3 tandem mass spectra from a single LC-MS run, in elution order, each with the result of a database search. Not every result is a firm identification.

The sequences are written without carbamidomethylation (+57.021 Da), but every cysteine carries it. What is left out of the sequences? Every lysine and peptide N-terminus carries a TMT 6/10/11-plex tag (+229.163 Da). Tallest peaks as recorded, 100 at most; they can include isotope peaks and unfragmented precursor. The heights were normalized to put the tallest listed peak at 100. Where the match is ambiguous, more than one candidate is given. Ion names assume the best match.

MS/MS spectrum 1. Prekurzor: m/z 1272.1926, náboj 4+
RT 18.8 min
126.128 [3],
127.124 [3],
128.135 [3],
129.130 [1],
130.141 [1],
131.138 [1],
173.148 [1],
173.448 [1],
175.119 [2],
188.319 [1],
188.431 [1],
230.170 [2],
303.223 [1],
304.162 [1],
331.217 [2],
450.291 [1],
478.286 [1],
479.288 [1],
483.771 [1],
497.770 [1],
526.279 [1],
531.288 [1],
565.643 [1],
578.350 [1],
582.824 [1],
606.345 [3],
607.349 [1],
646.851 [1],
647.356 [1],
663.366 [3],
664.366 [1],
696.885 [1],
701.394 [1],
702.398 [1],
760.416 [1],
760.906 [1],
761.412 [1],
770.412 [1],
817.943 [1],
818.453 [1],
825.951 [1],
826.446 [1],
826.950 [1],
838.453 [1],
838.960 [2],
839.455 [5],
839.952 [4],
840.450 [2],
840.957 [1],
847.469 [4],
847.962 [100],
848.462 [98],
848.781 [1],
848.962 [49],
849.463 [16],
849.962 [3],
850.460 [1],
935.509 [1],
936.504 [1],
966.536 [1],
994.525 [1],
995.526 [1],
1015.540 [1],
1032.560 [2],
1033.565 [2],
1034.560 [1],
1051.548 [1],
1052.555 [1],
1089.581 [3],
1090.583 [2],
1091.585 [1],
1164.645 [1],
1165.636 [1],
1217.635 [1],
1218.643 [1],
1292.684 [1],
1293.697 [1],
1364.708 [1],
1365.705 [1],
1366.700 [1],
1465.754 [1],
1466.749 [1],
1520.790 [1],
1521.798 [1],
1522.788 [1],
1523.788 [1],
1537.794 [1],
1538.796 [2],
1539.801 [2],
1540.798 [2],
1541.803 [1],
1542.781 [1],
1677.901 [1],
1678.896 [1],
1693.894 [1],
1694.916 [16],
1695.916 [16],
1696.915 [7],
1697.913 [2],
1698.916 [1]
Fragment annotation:
y1: 175.119
y2: 304.162
y12: 1694.916
y12(2+): 847.962
y12(3+): 565.643
y20(3+): 848.781
b11: 1520.790
y12-H2O(2+): 838.960
intact tag: 230.170
reporter: 126.128
reporter: 127.124
reporter: 128.135
reporter: 129.130
reporter: 130.141
reporter: 131.138
y12-H2O(2+) iso1: 839.455
y12-H2O(2+) iso2: 839.952
y12-H2O(2+) iso3: 840.450
y12(2+) iso1: 848.462
y12(2+) iso2: 848.962
y12(2+) iso3: 849.463
b11 iso1: 1521.798
y12 iso1: 1695.916
y12 iso2: 1696.915
y12 iso3: 1697.913
Best match: LTDEEIVYISQSAKNYINLAQIHASENSKSFEQIEVER as its M+2 isotope (very low); TMGQQNLIYSFVARGTVILVEYTEFKGNFTAVAAQCLQK as its M+2 isotope (very low)

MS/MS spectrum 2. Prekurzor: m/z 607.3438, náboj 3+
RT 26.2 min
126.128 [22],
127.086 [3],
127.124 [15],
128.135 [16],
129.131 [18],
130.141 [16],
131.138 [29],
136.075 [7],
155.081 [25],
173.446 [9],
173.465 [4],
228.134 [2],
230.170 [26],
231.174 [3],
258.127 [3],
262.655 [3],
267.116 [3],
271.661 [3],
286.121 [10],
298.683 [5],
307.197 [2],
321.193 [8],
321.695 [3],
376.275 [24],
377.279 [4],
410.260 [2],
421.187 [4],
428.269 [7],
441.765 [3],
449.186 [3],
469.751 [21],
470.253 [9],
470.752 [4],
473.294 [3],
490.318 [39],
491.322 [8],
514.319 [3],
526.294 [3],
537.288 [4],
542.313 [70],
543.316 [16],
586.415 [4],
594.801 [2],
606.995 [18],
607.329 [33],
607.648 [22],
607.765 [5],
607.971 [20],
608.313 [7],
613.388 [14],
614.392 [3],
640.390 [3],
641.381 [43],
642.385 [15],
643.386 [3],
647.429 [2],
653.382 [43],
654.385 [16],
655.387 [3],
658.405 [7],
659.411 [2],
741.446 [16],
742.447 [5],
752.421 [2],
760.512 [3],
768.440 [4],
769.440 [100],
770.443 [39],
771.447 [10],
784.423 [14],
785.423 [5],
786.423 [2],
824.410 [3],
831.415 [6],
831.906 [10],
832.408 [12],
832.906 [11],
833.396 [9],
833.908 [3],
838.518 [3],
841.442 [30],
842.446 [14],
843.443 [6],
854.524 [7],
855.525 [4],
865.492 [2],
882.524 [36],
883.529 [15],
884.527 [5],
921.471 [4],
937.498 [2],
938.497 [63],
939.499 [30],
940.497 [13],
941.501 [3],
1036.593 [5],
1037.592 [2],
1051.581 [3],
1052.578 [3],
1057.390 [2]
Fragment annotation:
y1: 376.275
y2: 490.318
y3: 653.382
y4: 784.423
y5: 841.442
y6: 938.497
y6(2+): 469.751
y7: 1051.581
y7(2+): 526.294
b2: 428.269
b3: 542.313
b4: 641.381
b5: 769.440
b6: 882.524
b8: 1036.593
y2-NH3: 473.294
y5-NH3: 824.410
y6-NH3: 921.471
b2-H2O: 410.260
b6-NH3: 865.492
a3: 514.319
a4: 613.388
a5: 741.446
a6: 854.524
internal-PG-CO: 127.086
internal-PG: 155.081
internal-VQ: 228.134
internal-PGM: 286.121
internal-PGMY: 449.186
immonium Y: 136.075
intact tag: 230.170
reporter: 126.128
reporter: 127.124
reporter: 128.135
reporter: 129.131
reporter: 130.141
reporter: 131.138
intact tag iso1: 231.174
y1 iso1: 377.279
y6(2+) iso1: 470.253
y6(2+) iso2: 470.752
y2 iso1: 491.322
b3 iso1: 543.316
a4 iso1: 614.392
b4 iso1: 642.385
b4 iso2: 643.386
y3 iso1: 654.385
y3 iso2: 655.387
a5 iso1: 742.447
b5 iso1: 770.443
b5 iso2: 771.447
y4 iso1: 785.423
y4 iso2: 786.423
y5 iso1: 842.446
y5 iso2: 843.443
a6 iso1: 855.525
b6 iso1: 883.529
b6 iso2: 884.527
y6 iso1: 939.499
y6 iso2: 940.497
y6 iso3: 941.501
b8 iso1: 1037.592
y7 iso1: 1052.578
Best match: PTNVQLPGMYNK (very high)

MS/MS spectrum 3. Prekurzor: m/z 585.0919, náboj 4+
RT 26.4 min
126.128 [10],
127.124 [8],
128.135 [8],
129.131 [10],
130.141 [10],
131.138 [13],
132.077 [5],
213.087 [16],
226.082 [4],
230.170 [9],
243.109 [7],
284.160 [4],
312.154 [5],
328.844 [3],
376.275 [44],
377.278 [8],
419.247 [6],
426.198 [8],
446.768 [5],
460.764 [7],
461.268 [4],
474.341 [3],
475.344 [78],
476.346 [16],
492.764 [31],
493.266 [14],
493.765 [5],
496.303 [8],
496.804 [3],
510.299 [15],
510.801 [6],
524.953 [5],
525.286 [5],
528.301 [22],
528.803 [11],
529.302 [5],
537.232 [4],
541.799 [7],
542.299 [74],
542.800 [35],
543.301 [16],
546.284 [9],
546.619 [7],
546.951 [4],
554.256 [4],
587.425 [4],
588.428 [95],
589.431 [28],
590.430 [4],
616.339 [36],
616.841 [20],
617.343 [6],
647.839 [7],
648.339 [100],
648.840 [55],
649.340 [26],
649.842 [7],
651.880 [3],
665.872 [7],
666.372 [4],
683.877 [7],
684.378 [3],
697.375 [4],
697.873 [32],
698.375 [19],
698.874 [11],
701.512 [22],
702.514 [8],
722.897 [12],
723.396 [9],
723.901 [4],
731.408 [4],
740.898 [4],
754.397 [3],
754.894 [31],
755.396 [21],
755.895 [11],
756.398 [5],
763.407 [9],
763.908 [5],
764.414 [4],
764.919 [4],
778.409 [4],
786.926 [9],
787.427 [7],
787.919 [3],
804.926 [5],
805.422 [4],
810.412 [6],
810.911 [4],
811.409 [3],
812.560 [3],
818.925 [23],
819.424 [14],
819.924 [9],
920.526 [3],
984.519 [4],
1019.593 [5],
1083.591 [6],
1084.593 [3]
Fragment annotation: no ion series assigned
Best match: no confident match

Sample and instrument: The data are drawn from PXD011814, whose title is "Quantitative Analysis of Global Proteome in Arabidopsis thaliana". Taxon: Arabidopsis thaliana. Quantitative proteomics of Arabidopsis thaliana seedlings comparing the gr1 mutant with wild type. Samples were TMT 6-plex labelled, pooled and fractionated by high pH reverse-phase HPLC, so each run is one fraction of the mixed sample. Conditions of this sample: material: seedling. The proteins had been digested by trypsin. Fragmentation: HCD; instrument: Q Exactive.